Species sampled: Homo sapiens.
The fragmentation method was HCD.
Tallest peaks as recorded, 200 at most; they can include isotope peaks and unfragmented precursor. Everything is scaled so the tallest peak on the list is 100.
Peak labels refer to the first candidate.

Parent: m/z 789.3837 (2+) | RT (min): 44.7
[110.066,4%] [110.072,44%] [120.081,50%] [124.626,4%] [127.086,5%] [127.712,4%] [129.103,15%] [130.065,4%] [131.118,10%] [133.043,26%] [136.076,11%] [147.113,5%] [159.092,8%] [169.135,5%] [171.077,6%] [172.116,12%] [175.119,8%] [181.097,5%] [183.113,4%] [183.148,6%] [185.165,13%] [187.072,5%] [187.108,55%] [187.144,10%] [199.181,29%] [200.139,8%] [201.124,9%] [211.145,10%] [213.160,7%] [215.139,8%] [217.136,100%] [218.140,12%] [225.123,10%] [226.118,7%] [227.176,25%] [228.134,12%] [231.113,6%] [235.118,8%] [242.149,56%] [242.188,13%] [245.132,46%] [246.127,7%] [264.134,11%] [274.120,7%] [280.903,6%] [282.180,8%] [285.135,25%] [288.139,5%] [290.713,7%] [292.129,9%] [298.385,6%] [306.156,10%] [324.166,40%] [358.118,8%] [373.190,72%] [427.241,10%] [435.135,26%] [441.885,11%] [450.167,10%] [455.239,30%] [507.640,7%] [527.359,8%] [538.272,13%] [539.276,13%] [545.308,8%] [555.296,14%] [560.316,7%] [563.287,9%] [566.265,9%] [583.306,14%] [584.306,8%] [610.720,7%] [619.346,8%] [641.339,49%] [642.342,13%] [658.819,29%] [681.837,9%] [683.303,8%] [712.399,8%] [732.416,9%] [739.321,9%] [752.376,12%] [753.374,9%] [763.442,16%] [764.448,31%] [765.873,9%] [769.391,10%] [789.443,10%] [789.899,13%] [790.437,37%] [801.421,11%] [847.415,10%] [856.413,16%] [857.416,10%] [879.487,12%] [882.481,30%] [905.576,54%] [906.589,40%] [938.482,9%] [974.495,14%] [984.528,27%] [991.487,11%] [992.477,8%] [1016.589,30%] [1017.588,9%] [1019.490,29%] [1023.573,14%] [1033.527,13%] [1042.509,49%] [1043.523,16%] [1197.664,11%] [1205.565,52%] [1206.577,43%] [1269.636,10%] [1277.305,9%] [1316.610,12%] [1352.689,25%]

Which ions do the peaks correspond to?
y2 +PA = 187.108 | y3 +H = 324.166 | y6 +GLF = 641.339 | y7 +Q = 769.391 | y8 +L = 882.481 | y9 +C[+57.0215] = 1042.509 | y10 +Y = 1205.565 | b2 +ML = 245.132 | b3 +Q = 373.190 | y3-H2O = 306.156 | y7-NH3 = 752.376 | y11-NH3 = 1316.610 | a2 = 217.136 | int(GLFH) = 455.239 | H immonium = 110.072 | F immonium = 120.081 | C(cam) immonium = 133.043 | Y immonium = 136.076 | a2 13C = 218.140 | y6 13C = 642.342 | y7-NH3 13C = 753.374 | y10 13C = 1206.577

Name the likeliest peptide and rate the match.
MLQYC[+57.0215]LQGLFHPA
How sure: 0.99

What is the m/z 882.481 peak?
Peak m/z 882.481 -> y8: the last 8 residues (LQGLFHPA), charge 1+.

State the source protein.
Splicing factor 3B subunit 1 (SF3B1, O75533), residues 1246 to 1258.